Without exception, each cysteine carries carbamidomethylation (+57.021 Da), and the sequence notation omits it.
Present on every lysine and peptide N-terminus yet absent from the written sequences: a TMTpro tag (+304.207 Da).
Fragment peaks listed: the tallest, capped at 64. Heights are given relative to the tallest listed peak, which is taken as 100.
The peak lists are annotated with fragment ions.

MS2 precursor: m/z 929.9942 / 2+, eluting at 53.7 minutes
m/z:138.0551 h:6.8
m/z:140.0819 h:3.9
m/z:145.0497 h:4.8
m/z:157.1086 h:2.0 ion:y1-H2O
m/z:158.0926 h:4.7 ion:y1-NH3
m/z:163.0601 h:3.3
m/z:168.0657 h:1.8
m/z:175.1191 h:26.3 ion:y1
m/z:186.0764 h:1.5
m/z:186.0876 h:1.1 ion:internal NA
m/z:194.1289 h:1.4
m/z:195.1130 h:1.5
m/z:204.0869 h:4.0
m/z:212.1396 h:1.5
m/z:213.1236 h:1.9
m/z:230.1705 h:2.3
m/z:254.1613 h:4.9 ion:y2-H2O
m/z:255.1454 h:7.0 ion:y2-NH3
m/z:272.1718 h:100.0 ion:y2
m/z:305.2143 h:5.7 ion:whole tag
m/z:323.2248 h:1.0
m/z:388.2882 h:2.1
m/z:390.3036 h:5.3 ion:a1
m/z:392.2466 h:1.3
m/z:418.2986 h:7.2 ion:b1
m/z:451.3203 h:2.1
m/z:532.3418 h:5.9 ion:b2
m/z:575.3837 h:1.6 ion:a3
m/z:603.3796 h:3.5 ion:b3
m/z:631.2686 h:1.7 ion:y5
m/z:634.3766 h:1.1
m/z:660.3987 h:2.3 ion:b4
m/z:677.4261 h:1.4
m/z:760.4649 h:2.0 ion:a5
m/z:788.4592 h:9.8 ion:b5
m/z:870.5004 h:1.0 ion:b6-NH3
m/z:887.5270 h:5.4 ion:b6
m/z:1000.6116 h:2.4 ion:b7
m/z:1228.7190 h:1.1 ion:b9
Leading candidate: LNAGQVLLDEDDPR [0.99]
Modifications: only the fixed ones
Formula: C73[13C]7H132N20[15N]2O28
Calculated mass: 1857.9757 Da
Precursor error: -1.0 ppm
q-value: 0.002
Measured neutral mass: 1857.974 Da
Order not shown by the fragments: L8-D9, E10-D12

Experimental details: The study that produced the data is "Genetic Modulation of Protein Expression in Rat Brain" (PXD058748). Taxon: Rattus norvegicus. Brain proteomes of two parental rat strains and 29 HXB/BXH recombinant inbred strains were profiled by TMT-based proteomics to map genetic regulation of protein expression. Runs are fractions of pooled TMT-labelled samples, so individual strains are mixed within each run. Conditions of this sample: material: whole brain. Proteins were subjected to digestion with trypsin. The peptide ions were fragmented by HCD; the mass spectrometer was Orbitrap Fusion.